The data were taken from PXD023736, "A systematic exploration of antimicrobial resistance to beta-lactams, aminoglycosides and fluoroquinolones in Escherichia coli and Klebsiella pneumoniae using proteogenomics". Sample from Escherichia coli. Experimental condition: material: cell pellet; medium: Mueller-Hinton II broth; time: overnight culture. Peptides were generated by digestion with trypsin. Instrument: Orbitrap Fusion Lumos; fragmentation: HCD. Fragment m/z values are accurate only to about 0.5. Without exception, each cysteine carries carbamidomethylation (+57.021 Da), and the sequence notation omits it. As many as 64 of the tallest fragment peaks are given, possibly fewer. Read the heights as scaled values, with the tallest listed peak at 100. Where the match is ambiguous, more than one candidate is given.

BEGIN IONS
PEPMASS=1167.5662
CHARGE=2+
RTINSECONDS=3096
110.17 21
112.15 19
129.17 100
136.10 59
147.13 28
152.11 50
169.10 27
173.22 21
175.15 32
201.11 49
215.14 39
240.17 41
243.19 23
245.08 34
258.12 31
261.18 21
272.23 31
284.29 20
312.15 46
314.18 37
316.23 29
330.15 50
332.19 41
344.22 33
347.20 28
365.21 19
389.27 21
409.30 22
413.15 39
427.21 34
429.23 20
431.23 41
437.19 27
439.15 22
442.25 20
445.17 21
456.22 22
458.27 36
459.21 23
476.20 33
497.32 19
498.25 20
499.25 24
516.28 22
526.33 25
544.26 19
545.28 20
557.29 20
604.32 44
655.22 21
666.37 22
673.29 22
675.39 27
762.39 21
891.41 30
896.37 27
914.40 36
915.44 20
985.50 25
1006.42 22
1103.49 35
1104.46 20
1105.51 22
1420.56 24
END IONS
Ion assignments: y1 +K (147.13) | y3 +AE (347.20) | y4 +E (476.20) | y5 +K (604.32) | y6 +A (675.39) | y7 +S (762.39) | y8 +E (891.41) | y9 +D (1006.42) | y10 +V (1105.51) | y13 +ADE (1420.56) | b2 +VD (215.14) | b3 +E (344.22) | b4 +S (431.23) | b5 +L (544.26) | b6 +E (673.29) | b8 +KL (914.40) | b9 +A (985.50) | y1-18 (129.17) | b4-18 (413.15) | b5-18 (526.33) | b6-18 (655.22) | b8-18 (896.37) | a3 (316.23) | a5 (516.28) | b8 M+1 (915.44)
Top candidate: VDESLEKLADEVDESAKEAEK
Certainty: 99%
Modifications: none
Theoretical neutral mass: 2333.1122 Da
Mass error: +2.4 ppm
Cleavages seen: 16 of 20
Protein: Chaperone protein HtpG (htpG, P0A6Z5)
Protein's organism: Escherichia coli
Neutral mass: 2333.118 Da
Order not shown by the fragments: V1-D2, K7-L8, D10-E11, A19-E20